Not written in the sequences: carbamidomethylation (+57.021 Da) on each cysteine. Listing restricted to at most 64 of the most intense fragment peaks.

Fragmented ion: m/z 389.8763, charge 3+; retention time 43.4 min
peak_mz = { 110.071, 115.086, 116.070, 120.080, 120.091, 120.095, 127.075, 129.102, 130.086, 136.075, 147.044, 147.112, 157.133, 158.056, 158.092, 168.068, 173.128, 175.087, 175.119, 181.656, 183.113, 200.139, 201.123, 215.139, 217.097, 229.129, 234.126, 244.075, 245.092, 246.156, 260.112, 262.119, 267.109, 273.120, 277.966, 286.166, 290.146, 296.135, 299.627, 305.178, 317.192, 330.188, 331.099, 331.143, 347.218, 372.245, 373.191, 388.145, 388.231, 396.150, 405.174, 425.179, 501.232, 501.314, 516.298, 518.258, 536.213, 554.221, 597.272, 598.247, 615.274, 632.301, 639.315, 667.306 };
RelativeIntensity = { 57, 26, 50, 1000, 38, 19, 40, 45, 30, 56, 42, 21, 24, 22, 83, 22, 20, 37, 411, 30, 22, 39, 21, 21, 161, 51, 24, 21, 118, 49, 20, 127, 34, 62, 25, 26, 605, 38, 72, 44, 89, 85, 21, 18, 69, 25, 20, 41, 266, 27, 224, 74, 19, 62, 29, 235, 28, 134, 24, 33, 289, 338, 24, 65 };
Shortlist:
  ASHEELLAAAR (prob. 0.99)
PTMs: none | Molecular formula: C49H82N16O17 | Calculated monoisotopic mass: 1166.6044 Da | Bond coverage: 8 of 10 | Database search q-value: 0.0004 | Protein: Putative diacyglycerol O-acyltransferase Rv3087 (Rv3087, P9WKB1) | Protein positions: 452-462 | Protein's organism: Mycobacterium tuberculosis | Order not fixed by the main ion series: A1-H3
Annotated peaks: 175.119 is y1 | 246.156 is y2 | 317.192 is y3 | 388.231 is y4 | 501.314 is y5 | 296.135 is b3 | 425.179 is b4 | 554.221 is b5 | 667.306 is b6 | 158.092 is y1-NH3 | 229.129 is y2-NH3 | 536.213 is b5-H2O | 396.150 is internal HEE | 110.071 is H immonium

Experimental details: The origin of the sample is Mycobacterium tuberculosis H37Rv. The protease used was trypsin. Analysis was carried out on Orbitrap Eclipse.